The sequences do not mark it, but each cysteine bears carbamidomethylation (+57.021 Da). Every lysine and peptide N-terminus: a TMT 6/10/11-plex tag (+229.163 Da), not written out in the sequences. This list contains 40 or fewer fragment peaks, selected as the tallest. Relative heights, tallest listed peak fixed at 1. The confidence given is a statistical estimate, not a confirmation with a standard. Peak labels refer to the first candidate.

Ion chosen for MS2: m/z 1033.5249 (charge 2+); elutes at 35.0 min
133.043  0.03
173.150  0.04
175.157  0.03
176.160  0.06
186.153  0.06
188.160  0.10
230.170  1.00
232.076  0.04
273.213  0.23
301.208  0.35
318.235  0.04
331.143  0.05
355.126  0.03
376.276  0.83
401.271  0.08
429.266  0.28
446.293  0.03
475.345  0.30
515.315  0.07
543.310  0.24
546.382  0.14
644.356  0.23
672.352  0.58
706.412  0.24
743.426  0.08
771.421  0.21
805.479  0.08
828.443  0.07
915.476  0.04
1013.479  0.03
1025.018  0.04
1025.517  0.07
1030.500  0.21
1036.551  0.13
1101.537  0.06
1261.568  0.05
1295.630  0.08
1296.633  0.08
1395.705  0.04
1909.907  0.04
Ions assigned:
- 376.28: y_1
- 475.35: y_2
- 546.38: y_3
- 706.41: y_4
- 805.48: y_5
- 1036.55: y_7
- 1295.63: y_10
- 301.21: b_1
- 429.27: b_2
- 543.31: b_3
- 672.35: b_4
- 771.42: b_5
- 828.44: b_6
- 915.48: b_7
- 1030.50: b_8
- 1101.54: b_9
- 1261.57: b_10
- 1013.48: b_8-17
- 273.21: a_1
- 401.27: a_2
- 515.32: a_3
- 644.36: a_4
- 743.43: a_5
- 1025.02: precursor-17(2+)
- 232.08: internal AC
- 331.14: internal ACV
- 133.04: imm C(cam)
- 230.17: tag ion
- 1025.52: precursor-17(2+) iso1
- 1296.63: y_10 iso1
Best match: AQNEVGSDACVCAVK
Probability: 0.99
Formula: C79[13C]8H146N22[15N]2O29S2
Calculated monoisotopic mass: 2065.0338 Da
Matched intensity: 93%
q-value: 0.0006
Organism: Mus musculus
Precursor neutral mass: 2065.035 Da
Order taken from the database: none

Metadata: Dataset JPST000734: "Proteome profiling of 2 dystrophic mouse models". Sample from Mus musculus. Sample conditions: strain: C57BL/6 background; material: tibialis anterior muscle; health: mixed: healthy and Duchenne muscular dystrophy models; time: 16 weeks of age; multiplexed genotypes: wild type, mdx, mdx52 (3 mice each); fraction: IEF fraction 38. Digested with trypsin. Peptides were fragmented with HCD and the spectra were recorded on Q Exactive.